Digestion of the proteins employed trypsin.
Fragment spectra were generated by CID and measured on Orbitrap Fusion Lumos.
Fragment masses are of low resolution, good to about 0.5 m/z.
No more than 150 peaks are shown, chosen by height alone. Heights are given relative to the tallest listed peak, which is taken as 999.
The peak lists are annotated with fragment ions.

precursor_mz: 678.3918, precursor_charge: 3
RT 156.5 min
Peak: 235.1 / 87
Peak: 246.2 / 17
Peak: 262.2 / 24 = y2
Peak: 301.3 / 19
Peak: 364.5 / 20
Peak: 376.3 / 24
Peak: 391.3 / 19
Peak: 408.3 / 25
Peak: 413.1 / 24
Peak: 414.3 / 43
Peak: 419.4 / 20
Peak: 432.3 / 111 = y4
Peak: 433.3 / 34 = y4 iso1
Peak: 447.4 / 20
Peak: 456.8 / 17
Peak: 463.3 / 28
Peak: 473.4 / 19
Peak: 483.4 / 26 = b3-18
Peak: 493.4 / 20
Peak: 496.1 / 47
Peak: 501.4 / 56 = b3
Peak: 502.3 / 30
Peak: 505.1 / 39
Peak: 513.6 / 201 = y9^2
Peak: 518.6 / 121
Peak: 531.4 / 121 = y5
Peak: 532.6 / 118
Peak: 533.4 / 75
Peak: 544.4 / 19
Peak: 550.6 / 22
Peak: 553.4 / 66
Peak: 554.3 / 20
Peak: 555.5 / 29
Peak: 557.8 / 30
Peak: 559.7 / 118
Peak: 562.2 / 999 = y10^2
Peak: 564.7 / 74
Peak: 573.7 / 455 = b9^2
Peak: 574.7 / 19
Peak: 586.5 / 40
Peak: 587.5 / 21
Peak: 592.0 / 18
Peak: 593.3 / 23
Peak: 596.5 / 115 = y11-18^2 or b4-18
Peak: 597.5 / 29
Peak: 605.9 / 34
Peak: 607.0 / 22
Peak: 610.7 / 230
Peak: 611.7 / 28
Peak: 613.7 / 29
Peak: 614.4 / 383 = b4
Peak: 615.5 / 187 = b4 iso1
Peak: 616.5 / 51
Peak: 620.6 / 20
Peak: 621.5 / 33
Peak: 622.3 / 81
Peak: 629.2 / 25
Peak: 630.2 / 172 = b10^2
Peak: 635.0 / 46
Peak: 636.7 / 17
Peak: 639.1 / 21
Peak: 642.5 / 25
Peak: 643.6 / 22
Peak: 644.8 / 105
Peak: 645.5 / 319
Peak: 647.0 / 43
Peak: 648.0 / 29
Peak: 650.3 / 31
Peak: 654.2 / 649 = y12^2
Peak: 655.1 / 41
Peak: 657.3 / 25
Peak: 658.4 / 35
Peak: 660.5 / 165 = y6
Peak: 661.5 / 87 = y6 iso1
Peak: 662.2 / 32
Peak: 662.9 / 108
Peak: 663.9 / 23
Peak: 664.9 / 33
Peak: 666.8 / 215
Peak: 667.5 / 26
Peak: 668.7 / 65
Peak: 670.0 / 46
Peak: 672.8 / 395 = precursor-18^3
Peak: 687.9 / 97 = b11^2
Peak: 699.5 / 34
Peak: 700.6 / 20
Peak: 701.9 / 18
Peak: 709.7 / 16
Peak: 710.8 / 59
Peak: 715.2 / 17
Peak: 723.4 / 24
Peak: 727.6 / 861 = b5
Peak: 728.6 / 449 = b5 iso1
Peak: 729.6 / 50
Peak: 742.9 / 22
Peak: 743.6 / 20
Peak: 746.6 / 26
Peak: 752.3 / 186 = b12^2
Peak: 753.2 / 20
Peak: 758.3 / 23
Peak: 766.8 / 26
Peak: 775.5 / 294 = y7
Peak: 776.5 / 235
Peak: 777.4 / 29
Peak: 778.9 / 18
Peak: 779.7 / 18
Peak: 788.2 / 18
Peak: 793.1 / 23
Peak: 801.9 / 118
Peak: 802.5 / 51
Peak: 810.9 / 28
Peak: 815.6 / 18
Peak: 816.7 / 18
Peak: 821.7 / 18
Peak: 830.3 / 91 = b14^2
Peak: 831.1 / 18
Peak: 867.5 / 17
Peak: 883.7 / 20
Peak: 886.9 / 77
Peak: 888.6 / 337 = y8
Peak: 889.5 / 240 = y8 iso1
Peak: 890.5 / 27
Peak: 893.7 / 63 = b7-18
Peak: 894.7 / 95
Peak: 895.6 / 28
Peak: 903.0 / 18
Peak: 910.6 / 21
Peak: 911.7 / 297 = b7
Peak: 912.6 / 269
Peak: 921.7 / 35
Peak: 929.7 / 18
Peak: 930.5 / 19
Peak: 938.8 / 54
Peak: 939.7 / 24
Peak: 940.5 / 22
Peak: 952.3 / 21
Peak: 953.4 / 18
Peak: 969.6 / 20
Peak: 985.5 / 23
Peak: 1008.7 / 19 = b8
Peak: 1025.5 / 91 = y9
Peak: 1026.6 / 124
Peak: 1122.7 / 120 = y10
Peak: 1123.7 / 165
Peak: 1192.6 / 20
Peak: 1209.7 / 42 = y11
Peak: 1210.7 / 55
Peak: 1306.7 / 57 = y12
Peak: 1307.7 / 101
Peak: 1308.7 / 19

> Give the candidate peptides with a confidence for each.
(tmt)-AISLLPSPHLDEVGISR (prob. 99%)

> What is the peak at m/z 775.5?
The peak at m/z 775.5 is y7: the last 7 residues (DEVGISR), charge 1+.

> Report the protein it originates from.
FAST kinase domain-containing protein 1, mitochondrial (FASTKD1, Q53R41), residues 422 to 438.

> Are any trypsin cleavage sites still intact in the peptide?
Zero.

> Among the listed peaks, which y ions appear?
y2, y4, y5, y6, y7, y8, y9, y10, y11 and y12.